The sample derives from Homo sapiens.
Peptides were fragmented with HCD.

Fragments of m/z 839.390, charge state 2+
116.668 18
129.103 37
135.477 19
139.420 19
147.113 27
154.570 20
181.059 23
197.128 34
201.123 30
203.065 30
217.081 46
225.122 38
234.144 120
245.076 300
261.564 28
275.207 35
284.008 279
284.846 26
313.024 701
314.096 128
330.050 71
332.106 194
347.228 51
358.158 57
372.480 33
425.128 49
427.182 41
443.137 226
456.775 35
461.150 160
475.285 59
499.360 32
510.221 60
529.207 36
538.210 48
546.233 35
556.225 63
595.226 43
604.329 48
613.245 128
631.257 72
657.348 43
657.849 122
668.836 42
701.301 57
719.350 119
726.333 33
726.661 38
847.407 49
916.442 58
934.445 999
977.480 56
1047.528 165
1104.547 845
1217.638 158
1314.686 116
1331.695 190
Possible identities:
1. ESDELGISQDEQLSK [0.99]
Modified residues: none; Monoisotopic mass: 1676.7741 Da; Protein's organism: Homo sapiens; Precursor neutral mass: 1676.765 Da; Stretches of unproven order: E1-S2
What each peak is:
| m/z | ion |
|---|---|
| 147.11 | y1 |
| 234.14 | y2 |
| 347.23 | y3 |
| 475.29 | y4 |
| 604.33 | y5 |
| 719.35 | y6 |
| 847.41 | y7 |
| 934.45 | y8 |
| 1047.53 | y9 |
| 1104.55 | y10 |
| 1217.64 | y11 |
| 217.08 | b2 |
| 332.11 | b3 |
| 461.15 | b4 |
| 631.26 | b6 |
| 129.10 | y1-H2O |
| 916.44 | y8-H2O |
| 314.10 | b3-H2O |
| 443.14 | b4-H2O |
| 556.23 | b5-H2O |
| 613.25 | b6-H2O |
| 726.33 | b7-H2O |
| 201.12 | int IS |
| 203.07 | int SD |
| 245.08 | int DE |
| 358.16 | int DEL |